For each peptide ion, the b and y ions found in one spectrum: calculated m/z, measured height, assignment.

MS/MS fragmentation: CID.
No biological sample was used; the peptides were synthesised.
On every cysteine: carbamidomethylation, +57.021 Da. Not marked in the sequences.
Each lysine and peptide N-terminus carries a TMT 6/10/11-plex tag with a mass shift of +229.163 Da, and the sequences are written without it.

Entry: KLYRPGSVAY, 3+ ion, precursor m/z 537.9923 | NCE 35
182.081  181 y1
253.118  96 y2
294.218  108 b1^2+
350.760  48 b2^2+
432.291  72 b3^2+
439.219  24 y4
456.732  24 y8^2+
496.240  12 y5
510.342  144 b4^2+
587.428  48 b1
593.293  60 y6
630.895  229 b7^2+
680.429  614 b8^2+
715.948  999 b9^2+
749.394  24 y7
863.576  12 b3
912.457  36 y8
1025.542  48 y9

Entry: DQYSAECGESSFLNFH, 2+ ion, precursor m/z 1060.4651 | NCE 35
303.145  40 y2
345.197  160 b1
417.188  150 y3
473.256  160 b2
530.272  140 y4
599.253  10 y10^2+
636.319  330 b3
677.341  90 y5
699.293  20 y12^2+
723.351  300 b4
764.373  130 y6
794.388  410 b5
824.341  10 y14^2+
851.405  290 y7
888.370  20 y15^2+
923.431  999 b6
980.447  70 y8
1037.469  250 y9
1083.461  420 b7
1140.483  180 b8
1197.499  190 y10
1269.526  869 b9
1326.542  90 y11
1356.557  310 b10
1397.579  100 y12
1443.590  260 b11
1484.611  110 y13
1590.658  320 b12
1647.674  40 y14
1703.742  480 b13
1775.733  60 y15
1817.785  420 b14
1964.853  470 b15

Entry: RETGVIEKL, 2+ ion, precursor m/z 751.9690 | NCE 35
386.271  240 b1
443.271  10 b6^2+
489.360  659 y2
507.793  50 b7^2+
515.314  100 b2
616.362  60 b3
618.402  220 y3
673.383  549 b4
686.422  999 b8^2+
731.486  290 y4
772.451  100 b5
830.555  50 y5
885.536  140 b6
887.576  140 y6
988.624  290 y7
1014.578  589 b7
1117.667  350 y8

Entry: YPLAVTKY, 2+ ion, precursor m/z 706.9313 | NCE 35
393.234  400 b1
490.286  20 b2
510.818  10 y7^2+
539.339  50 y2
603.370  60 b3
616.394  180 b7^2+
640.387  150 y3
674.407  100 b4
739.455  100 y4
773.476  70 b5
810.492  90 y5
874.524  20 b6
923.576  30 y6
1020.629  999 y7

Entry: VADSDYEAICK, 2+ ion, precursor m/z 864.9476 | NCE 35
329.239  150 b1
376.276  130 y1
400.276  100 b2
515.303  939 b3
536.306  400 y2
602.335  60 b4
649.390  190 y3
717.362  839 b5
720.428  290 y4
849.470  110 y5
880.425  90 b6
1009.468  250 b7
1012.534  939 y6
1080.505  260 b8
1127.560  100 y7
1193.589  260 b9
1214.592  999 y8
1329.619  130 y9
1353.619  80 b10
1400.656  290 y10

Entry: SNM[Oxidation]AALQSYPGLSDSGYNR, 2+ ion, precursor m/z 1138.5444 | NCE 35
431.245  60 b2
509.247  40 y4
578.281  70 b3
596.279  769 y5
649.318  60 b4
711.306  80 y6
720.355  100 b5
722.329  10 y13^2+
798.338  120 y7
833.439  130 b6
911.422  40 y8
923.425  20 y17^2+
961.497  230 b7
968.443  90 y9
980.447  10 y18^2+
1048.529  200 b8
1065.496  999 y10
1211.593  320 b9
1228.559  220 y11
1315.591  270 y12
1365.667  20 b11
1443.650  150 y13
1478.751  50 b12
1556.734  130 y14
1565.783  20 b13
1627.771  100 y15
1680.810  290 b14
1698.808  80 y16
1845.844  10 y17
1959.886  10 y18

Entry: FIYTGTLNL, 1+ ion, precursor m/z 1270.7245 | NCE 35
377.239  100 b1
490.323  310 b2
618.346  10 y6
653.386  450 b3
754.434  410 b4
781.409  30 y7
811.455  250 b5
894.493  250 y8
912.503  809 b6
1025.587  889 b7
1139.630  999 b8

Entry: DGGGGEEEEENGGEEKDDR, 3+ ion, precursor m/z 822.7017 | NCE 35
290.146  240 y2
345.197  160 b1
381.719  50 y4^2+
402.219  10 b2
405.173  10 y3
446.240  60 y5^2+
459.240  20 b3
516.262  30 b4
539.272  20 y7^2+
567.783  410 y8^2+
573.283  30 b5
624.805  220 y9^2+
689.326  70 y10^2+
702.326  130 b6
753.847  120 y11^2+
762.431  10 y4
831.368  100 b7
882.890  90 y13^2+
891.473  20 y5
947.411  20 y14^2+
960.411  180 b8
975.922  20 y15^2+
1004.432  30 y16^2+
1031.466  70 b16^2+
1032.943  20 y17^2+
1061.454  549 y18^2+
1077.537  20 y7
1088.980  729 b17^2+
1089.453  999 b9
1134.559  30 y8
1146.493  420 b18^2+
1218.496  130 b10
1248.602  30 y9
1332.539  60 b11
1377.644  10 y10
1575.624  20 b14
1704.667  20 b15

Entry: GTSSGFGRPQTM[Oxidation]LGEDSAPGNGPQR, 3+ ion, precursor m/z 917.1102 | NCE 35
725.369  222 y7
876.433  111 b15^2+
883.438  999 y9
885.907  222 y17^2+
933.946  888 b16^2+
977.462  111 b17^2+
998.465  111 y10
1012.981  111 b18^2+
1094.514  111 y21^2+
1297.613  222 y13